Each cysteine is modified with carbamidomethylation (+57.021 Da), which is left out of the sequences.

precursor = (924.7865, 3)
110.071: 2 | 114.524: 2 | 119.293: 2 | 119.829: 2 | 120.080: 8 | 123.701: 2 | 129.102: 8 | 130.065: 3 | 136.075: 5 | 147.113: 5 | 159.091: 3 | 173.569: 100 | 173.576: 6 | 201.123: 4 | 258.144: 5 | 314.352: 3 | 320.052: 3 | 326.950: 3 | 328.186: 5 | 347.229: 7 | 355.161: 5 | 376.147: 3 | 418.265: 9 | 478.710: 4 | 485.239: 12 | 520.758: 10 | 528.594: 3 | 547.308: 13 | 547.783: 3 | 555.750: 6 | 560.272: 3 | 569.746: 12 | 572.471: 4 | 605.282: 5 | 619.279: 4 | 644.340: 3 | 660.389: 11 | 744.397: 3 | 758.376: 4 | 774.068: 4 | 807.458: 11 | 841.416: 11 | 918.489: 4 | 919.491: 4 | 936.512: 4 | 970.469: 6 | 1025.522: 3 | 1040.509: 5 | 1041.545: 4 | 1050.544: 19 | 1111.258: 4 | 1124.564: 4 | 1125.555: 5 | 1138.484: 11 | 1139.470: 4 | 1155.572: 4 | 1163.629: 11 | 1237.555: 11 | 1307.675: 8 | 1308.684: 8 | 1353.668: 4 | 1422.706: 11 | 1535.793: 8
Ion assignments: y9 = 1050.544 | y5 = 547.308 | b10++ = 569.746 | b9-H3PO4++ = 485.239 | b8-H3PO4 = 841.416 | b10 = 1138.484 | y6 = 660.389 | y10 = 1163.629 | y13 = 1422.706 | b11 = 1237.555 | y7 = 807.458 | b10-H3PO4++ = 520.758 | y4 = 418.265 | y1-H2O = 129.102 | y14 = 1535.793 | y12 iso1 = 1308.684 | Imm-F = 120.080 | y12 = 1307.675 | y3 = 347.229 | b3 = 258.144 | y1 = 147.113 | int. VLD = 328.186 | b10-H3PO4 = 1040.509 | y4-NH3++ = 201.123 | b7 = 758.376 | b11++ = 619.279 | y8-NH3 = 918.489 | b10 iso1 = 1139.470 | b6 = 644.340
Plausible peptides:
1) TGVETRNT[Phospho]QAVLDGSLDQFIEASLK	95%
PTMs: phosphorylation on T8 | Backbone bonds with an ion: 15 of 24 | Residues the ladder does not order: T1-V3, E4-R6, T8-A10, G14-S15, D17-Q18, S23-L24

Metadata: Species listed for the study: Escherichia coli and Homo sapiens.